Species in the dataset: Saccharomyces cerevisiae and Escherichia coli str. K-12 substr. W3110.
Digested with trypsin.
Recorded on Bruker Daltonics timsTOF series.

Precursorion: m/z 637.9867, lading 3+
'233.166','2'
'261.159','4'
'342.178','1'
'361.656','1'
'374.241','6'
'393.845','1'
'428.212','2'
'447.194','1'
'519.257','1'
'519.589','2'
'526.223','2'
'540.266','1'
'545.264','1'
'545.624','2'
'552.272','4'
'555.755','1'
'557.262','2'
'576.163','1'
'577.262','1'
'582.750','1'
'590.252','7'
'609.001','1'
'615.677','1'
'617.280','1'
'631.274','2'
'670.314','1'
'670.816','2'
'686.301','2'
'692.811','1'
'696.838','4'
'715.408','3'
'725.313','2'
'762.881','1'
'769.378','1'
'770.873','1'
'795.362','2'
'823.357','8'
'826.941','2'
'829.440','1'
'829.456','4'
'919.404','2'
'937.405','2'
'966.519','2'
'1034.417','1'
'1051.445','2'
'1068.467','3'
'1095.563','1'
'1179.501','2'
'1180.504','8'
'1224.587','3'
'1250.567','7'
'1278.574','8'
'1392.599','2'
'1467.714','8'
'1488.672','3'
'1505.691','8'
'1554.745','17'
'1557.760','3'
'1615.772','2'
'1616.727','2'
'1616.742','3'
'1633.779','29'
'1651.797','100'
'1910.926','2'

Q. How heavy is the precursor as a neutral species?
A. Neutral mass = 3 × (m/z − 1.00728) = 1910.938 Da.

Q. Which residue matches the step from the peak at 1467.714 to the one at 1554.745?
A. The spacing of 87.031 matches serine (S), whose residue mass is 87.032.

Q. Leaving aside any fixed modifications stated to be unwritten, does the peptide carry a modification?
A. Nope.

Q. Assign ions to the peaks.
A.
374.241  y3 +LNK
715.408  y6 +NQV
829.456  y7 +N
966.519  y8 +H
1095.563  y9 +E
1224.587  y10 +E
670.314  y11^2 +D
1467.714  y12 +K
1554.745  y13 +S
261.159  b2 +FI
1651.797  b14
769.378  y13-NH3^2
1180.504  b10-NH3
1633.779  b14-H2O
233.166  a2
342.178  internal-NQV
428.212  internal-PSKD
686.301  internal-PSKDEE
670.816  y11^2 M+1

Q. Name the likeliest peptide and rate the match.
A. FIPSKDEEHNNQVLNK (0.99)

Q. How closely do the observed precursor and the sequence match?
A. Against the calculated m/z of 637.9902, the error is -5.4 ppm.

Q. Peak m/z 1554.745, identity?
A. m/z: 1554.745 | Ion: y13 | Description: the last 13 residues (SKDEEHNNQVLNK), charge 1+

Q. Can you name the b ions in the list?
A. b2 and b14.

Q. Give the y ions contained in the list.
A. y3, y6, y7, y8, y9, y10, y11, y12 and y13.